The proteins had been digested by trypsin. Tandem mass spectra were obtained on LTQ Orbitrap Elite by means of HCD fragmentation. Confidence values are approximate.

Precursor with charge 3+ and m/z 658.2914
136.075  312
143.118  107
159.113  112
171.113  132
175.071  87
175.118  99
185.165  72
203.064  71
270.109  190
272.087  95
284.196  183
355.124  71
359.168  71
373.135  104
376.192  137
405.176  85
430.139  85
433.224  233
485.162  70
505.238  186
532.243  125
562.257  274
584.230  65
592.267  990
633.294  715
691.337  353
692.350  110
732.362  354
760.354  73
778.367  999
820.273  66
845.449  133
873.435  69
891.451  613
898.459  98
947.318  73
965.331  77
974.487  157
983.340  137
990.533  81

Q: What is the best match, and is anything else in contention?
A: DSSTC[Carbamidomethyl]PGDYVLSVSENSR
Est. probability: 0.99
Other possibilities: -

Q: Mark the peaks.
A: y1 at 175.118, y3 at 376.192, y4 at 505.238, y5 at 592.267, y6 at 691.337, y7 at 778.367, y8 at 891.451, y9 at 990.533, b2 at 203.064, b8 at 820.273, b9 at 983.340, y3-NH3 at 359.168, y7-H2O at 760.354, y8-H2O at 873.435, b3-H2O at 272.087, b4-H2O at 373.135, b9-H2O at 965.331, a2 at 175.071, PGD internal at 270.109, C[Carbamidomethyl]PGD internal at 430.139, Imm-Y at 136.075
Probable co-eluting peptide: AVILQGSNDVELVAEGNSR (3+), giving b2 at 171.113, b3 at 284.196, y5 at 562.257, y6 at 633.294, y7 at 732.362, y8 at 845.449, b9 at 898.459, y9 at 974.487